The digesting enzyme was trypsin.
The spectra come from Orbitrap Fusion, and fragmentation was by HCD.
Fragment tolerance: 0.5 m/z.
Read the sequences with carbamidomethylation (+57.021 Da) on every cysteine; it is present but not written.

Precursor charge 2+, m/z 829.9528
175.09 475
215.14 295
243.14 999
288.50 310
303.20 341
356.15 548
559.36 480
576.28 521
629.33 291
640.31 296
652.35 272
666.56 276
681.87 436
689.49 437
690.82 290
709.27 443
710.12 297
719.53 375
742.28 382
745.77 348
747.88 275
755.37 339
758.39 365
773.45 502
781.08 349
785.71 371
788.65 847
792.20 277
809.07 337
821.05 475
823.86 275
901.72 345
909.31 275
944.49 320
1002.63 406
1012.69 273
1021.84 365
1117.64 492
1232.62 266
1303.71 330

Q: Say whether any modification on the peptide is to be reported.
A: No reportable modification.

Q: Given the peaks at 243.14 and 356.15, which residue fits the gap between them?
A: The observed gap, 113.01, agrees with the residue mass of leucine or isoleucine (L/I), 113.08.

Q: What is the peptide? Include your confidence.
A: IELADDTLVISGEKR, probability 99%

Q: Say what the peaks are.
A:
b2: 243.14
y7: 788.65
b3: 356.15
y5: 576.28
y14++: 773.45
y10: 1117.64
y10++: 559.36
y1: 175.09
prec-H2O++: 821.05
y6: 689.49
y9: 1002.63
b7: 758.39
y8: 901.72
y2: 303.20
y12: 1303.71
b6-NH3: 640.31
a2: 215.14
a6: 629.33
y12++: 652.35
y11: 1232.62

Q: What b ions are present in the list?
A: b2, b3 and b7.

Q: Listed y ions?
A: y1, y2, y5, y6, y7, y8, y9, y10, y11, y12 and y14.